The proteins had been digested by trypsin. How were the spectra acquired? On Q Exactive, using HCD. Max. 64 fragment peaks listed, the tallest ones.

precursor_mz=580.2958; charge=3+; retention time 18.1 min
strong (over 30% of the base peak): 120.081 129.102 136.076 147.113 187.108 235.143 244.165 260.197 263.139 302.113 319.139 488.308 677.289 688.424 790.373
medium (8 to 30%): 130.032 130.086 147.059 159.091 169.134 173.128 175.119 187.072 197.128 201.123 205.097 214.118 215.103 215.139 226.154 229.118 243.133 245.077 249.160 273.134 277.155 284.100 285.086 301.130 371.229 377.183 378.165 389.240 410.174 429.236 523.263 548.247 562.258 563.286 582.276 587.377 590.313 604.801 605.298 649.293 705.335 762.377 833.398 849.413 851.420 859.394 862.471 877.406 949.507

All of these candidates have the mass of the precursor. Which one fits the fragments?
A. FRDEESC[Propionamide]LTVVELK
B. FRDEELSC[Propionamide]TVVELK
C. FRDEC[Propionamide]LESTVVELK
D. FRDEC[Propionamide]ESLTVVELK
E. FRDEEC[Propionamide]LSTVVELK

Option B, FRDEELSC[Propionamide]TVVELK.

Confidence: near certain
Identified fragments: 120.081 = imm F, 129.102 = y1-H2O+, 130.086 = y1-NH3+, 147.113 = y1+, 260.197 = y2+, 371.229 = y3-H2O+, 389.240 = y3+, 429.236 = internal-TVVE, 488.308 = y4+, 548.247 = b4+, 587.377 = y5+, 649.293 = a5+, 677.289 = b5+, 688.424 = y6+, 762.377 = a6+, 790.373 = b6+, 849.413 = a7+, 859.394 = b7-H2O+, 862.471 = y7+, 877.406 = b7+, 949.507 = y8+